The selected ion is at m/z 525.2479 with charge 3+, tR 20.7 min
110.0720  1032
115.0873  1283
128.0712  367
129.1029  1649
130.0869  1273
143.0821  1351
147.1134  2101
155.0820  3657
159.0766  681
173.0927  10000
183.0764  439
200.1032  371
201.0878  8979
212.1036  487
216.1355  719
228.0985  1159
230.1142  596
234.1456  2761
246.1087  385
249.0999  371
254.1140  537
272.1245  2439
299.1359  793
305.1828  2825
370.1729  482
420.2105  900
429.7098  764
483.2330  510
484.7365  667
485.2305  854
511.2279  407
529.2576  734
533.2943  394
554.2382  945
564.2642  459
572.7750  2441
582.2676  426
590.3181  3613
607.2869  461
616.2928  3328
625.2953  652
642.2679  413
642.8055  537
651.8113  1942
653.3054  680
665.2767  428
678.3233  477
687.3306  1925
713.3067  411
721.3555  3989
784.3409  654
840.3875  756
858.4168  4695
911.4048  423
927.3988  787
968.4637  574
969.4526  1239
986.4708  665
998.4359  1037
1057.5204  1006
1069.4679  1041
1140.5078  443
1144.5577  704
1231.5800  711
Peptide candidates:
1) AEAASSAQHMGLDASK	99%
Mods: none
Matched intensity: 82%
Bonds covered: 14 of 15
Protein match: Branched-chain-amino-acid aminotransferase (FUG_LOCUS187972, A0A2H3FCL3)
Position in protein: 32-47
Precursor neutral mass: 1572.722 Da
Stretches of unproven order: A1-E2
Peaks accounted for:
| m/z | ion |
|---|---|
| 110.0720 | immonium H |
| 115.0873 | internal AA-CO |
| 129.1029 | y1-H2O |
| 130.0869 | y1-NH3 |
| 143.0821 | internal AA |
| 147.1134 | y1 |
| 159.0766 | internal AS |
| 173.0927 | a2 |
| 183.0764 | b2-H2O |
| 200.1032 | internal AQ |
| 201.0878 | b2 |
| 212.1036 | internal AAS-H2O |
| 216.1355 | y2-H2O |
| 228.0985 | internal ASS-H2O |
| 230.1142 | internal AAS |
| 234.1456 | y2 |
| 246.1087 | internal ASS |
| 254.1140 | b3-H2O |
| 272.1245 | b3 |
| 305.1828 | y3 |
| 420.2105 | y4 |
| 429.7098 | y8²⁺ |
| 484.7365 | y9-H2O²⁺ |
| 485.2305 | y9-NH3²⁺ |
| 529.2576 | y10²⁺ |
| 533.2943 | y5 |
| 564.2642 | y11-NH3²⁺ |
| 572.7750 | y11²⁺ |
| 590.3181 | y6 |
| 607.2869 | y12-H2O²⁺ |
| 616.2928 | y12²⁺ |
| 642.8055 | y13-H2O²⁺ |
| 651.8113 | y13²⁺ |
| 678.3233 | y14-H2O²⁺ |
| 687.3306 | y14²⁺ |
| 721.3555 | y7 |
| 858.4168 | y8 |
| 968.4637 | y9-H2O |
| 969.4526 | y9-NH3 |
| 986.4708 | y9 |
| 1057.5204 | y10 |
| 1231.5800 | y12 |

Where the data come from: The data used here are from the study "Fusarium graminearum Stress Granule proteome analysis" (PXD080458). The origin of the sample is Fusarium graminearum. Sample conditions: extract: stress granule-enriched fraction. The proteins had been digested by trypsin. The mass spectrometer was Q Exactive.